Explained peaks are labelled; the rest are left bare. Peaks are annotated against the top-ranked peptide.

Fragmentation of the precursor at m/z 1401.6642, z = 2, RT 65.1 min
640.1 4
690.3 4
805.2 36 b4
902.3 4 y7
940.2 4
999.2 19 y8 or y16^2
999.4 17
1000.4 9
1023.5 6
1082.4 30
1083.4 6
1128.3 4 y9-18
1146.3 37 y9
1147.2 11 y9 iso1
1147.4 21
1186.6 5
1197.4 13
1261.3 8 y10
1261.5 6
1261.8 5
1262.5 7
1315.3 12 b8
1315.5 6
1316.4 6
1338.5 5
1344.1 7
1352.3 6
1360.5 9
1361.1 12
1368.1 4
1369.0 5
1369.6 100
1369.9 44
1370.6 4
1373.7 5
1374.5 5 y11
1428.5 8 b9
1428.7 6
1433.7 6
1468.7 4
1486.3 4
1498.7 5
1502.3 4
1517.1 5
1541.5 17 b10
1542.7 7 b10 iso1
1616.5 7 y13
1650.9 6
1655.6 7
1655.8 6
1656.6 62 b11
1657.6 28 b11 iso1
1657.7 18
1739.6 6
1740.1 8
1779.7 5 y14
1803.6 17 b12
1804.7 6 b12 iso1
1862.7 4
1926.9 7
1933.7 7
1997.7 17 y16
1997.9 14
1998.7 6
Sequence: [+304.2071]-EQQN[+0.9840]AFYEILN[+0.9840]M[+15.9949]PNLNEEQR
Est. probability: 0.75
Also possible: [+304.2071]-EQ[+0.9840]QNAFYEILN[+0.9840]M[+15.9949]PNLNEEQR (0.05)
These differ only in where the modification sits.
Precursor neutral mass: 2801.314 Da

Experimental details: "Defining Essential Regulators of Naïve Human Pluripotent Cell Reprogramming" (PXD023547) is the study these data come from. Material from Homo sapiens was analysed. Sample conditions: material: pluripotent stem cell chromatin; extract: anti-PCGF3+5 chromatin immunoprecipitation (RIME). Proteolysis: trypsin. Instrument and fragmentation method: Orbitrap Fusion Lumos, CID. The fragment scans are low resolution (about ±0.5 m/z).